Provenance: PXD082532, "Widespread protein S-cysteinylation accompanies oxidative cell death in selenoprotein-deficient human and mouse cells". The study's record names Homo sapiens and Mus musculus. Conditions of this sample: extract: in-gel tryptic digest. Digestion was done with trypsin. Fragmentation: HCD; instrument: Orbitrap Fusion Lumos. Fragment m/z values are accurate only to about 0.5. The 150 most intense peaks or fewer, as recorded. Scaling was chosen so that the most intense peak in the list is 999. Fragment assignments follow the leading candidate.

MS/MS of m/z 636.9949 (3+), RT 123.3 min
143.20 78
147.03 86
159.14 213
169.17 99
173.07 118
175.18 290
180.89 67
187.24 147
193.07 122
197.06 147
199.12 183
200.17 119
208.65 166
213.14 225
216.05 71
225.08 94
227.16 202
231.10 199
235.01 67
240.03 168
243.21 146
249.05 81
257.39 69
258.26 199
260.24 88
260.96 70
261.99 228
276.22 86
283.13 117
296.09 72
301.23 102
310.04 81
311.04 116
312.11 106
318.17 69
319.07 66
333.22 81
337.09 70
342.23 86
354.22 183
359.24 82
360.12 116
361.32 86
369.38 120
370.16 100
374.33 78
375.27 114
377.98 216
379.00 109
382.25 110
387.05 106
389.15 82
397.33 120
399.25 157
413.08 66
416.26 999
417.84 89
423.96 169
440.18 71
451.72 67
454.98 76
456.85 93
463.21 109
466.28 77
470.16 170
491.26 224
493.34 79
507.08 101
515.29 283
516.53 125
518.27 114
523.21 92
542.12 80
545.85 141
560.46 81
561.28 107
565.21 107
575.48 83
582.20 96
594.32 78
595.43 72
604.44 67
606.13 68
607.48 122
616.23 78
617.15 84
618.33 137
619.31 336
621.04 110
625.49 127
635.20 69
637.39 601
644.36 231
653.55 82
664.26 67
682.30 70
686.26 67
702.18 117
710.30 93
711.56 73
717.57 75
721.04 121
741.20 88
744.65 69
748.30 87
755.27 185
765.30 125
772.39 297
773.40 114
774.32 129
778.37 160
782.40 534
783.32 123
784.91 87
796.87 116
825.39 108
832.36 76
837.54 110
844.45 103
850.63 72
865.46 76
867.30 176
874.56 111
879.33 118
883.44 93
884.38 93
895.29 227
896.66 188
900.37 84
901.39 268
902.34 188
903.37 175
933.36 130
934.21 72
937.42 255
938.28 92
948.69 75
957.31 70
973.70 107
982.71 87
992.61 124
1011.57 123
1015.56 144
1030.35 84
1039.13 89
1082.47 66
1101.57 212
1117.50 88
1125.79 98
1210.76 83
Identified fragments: 175.18 (y1), 416.26 (y4), 515.29 (y5), 644.36 (y6), 772.39 (y7), 901.39 (y8), 231.10 (b2), 491.26 (b4), 619.31 (b5), 782.40 (b6), 360.12 (b3-18), 765.30 (b6-17), 883.44 (y15(2+) or y8-18), 773.40 (y7+i), 783.32 (b6+i), 902.34 (y8+i)
Proposed peptide: (ac)-TSFIQYLLEQEVPGSR
Certainty: fairly confident
Molecular formula: C86H133N21O28; Precursor error: -0.0 ppm; Intensity explained: 23%; Backbone bonds with an ion: 10 of 15; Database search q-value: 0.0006; Order not shown by the fragments: T1-S2, F3-I4, P13-S15